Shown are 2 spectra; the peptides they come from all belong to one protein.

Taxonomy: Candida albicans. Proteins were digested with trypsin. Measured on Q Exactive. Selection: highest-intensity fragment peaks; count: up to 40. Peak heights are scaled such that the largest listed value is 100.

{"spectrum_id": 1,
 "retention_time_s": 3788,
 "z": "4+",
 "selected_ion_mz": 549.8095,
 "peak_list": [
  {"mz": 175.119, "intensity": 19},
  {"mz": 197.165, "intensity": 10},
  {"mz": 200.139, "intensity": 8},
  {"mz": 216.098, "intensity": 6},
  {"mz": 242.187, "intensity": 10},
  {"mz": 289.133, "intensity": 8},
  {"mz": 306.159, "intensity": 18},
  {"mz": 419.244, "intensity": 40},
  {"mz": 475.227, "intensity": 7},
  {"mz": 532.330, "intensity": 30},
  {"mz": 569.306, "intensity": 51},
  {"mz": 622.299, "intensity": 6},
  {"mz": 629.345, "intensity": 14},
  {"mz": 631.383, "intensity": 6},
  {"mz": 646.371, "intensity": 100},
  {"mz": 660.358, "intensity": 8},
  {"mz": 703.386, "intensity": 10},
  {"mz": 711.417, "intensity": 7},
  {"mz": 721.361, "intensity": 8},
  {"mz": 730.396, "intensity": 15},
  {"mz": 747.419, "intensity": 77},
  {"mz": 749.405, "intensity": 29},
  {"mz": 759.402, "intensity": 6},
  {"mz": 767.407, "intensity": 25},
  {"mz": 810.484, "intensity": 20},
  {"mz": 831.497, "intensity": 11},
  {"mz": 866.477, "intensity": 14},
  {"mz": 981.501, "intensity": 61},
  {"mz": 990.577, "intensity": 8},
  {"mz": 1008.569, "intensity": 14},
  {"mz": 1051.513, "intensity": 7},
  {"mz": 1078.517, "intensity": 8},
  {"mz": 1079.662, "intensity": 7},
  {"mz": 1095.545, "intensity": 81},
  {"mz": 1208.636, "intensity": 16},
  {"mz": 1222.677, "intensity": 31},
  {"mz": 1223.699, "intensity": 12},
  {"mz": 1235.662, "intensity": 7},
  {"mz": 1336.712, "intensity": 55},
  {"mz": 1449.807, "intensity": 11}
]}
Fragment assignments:
175.119 → y1
306.159 → y2
419.244 → y3
532.330 → y4
646.371 → y5
747.419 → y6
242.187 → b2
810.484 → b7
1222.677 → b11
1336.712 → b12
1449.807 → b13
289.133 → y2-NH3
629.345 → y5-NH3
730.396 → y6-NH3
990.577 → b9-H2O
660.358 → b12-NH3²⁺
216.098 → internal TN
569.306 → internal PLRSD
Match: KIPLRSDPTVDNLTNLIMR
Confidence in the match: 99%
Close rivals: nothing close

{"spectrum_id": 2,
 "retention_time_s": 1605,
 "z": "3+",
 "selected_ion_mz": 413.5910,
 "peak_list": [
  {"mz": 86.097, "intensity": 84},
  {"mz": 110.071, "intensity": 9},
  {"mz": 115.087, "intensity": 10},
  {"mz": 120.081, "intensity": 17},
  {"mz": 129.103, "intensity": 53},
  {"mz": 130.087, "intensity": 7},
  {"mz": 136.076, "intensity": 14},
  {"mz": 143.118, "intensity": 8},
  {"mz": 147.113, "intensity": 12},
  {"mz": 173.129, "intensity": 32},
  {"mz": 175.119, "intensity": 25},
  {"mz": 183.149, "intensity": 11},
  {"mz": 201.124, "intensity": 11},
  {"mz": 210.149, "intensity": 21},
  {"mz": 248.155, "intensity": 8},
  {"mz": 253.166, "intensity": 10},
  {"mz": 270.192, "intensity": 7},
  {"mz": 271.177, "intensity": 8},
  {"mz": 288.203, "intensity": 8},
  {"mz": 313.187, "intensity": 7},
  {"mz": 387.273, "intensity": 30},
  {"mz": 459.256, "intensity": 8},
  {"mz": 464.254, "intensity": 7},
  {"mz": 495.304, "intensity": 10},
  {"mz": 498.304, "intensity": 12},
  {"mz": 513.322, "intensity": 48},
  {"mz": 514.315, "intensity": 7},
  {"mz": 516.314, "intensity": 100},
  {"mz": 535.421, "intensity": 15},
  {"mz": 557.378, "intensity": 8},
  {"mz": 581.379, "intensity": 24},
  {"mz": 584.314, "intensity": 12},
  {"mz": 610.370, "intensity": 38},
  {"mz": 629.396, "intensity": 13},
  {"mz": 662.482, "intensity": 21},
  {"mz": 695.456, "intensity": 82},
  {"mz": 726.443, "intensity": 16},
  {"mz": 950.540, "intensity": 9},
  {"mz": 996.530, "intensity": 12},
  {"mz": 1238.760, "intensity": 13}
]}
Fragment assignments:
175.119 → y1
288.203 → y2
387.273 → y3
516.314 → y4
629.396 → y5
726.443 → y6
270.192 → b2
513.322 → b4
610.370 → b5
271.177 → y2-NH3
498.304 → y4-H2O
253.166 → b2-NH3
495.304 → b4-H2O
248.155 → b4-H2O²⁺
1238.760 → precursor
86.097 → immonium L/I
Match: LRKDPIEVLR
Confidence in the match: 99%
Close rivals: nothing close

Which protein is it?
Small ribosomal subunit protein uS7m (CAALFM_C505250CA, Q5AK02).

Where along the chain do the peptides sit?
KIPLRSDPTVDNLTNLIMR (110-128), LRKDPIEVLR (150-159).

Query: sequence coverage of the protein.
covered=29; length=251 residues; coverage=12%